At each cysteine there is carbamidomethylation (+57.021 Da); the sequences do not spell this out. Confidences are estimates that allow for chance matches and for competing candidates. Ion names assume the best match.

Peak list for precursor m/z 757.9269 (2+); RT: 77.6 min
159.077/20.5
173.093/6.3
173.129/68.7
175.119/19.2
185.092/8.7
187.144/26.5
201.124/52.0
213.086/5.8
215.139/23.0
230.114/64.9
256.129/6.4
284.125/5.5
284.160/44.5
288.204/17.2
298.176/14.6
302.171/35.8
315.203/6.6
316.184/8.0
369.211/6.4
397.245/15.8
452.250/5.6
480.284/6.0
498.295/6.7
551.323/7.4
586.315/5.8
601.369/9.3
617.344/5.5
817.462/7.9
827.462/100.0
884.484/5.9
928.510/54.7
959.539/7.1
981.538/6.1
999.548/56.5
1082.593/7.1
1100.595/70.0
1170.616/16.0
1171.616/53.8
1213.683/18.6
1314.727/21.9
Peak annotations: y1 +R = 175.119, y2 +I = 288.204, y5 +ALE = 601.369, y7 +PE = 827.462, y8 +T = 928.510, y9 +A = 999.548, y10 +T = 1100.595, y11 +L = 1213.683, y12 +T = 1314.727, b2 +TV = 201.124, b3 +T = 302.171, y9-H2O = 981.538, y10-H2O = 1082.593, b3-H2O = 284.160, b4-H2O = 397.245, b5-H2O = 498.295, a2 = 173.129, int. TA = 173.093, int. TL-CO = 187.144, int. TL = 215.139, int. TLT-H2O = 298.176, int. TLT = 316.184
Candidate sequences:
* TVTLTATPEALEIR: 99%
PTMs: none
Chemical formula: C66H115N17O23
Precursor mass error: +2.7 ppm
Share of listed intensity explained: 73%
Bonds covered: 9 of 13
Measured neutral mass: 1513.839 Da
Order not fixed by the main ion series: T1-V2, P8-E9, A10-E12

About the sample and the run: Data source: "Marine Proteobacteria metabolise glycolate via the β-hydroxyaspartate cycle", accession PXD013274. Taxonomy: Paracoccus denitrificans PD1222. Mid-exponential cells in minimal medium with succinate or glycolate; SDS lysis with heat and sonication, TCEP reduction, iodoacetamide alkylation, SP3 cleanup, trypsin digestion, C18 desalting; LC-MS/MS on Q Exactive. Sample conditions: strain: PD1222; material: cells; time: mid-exponential phase; extract: SDS lysate, tryptic peptides (SP3). The proteins were cleaved with trypsin. Run on Q Exactive.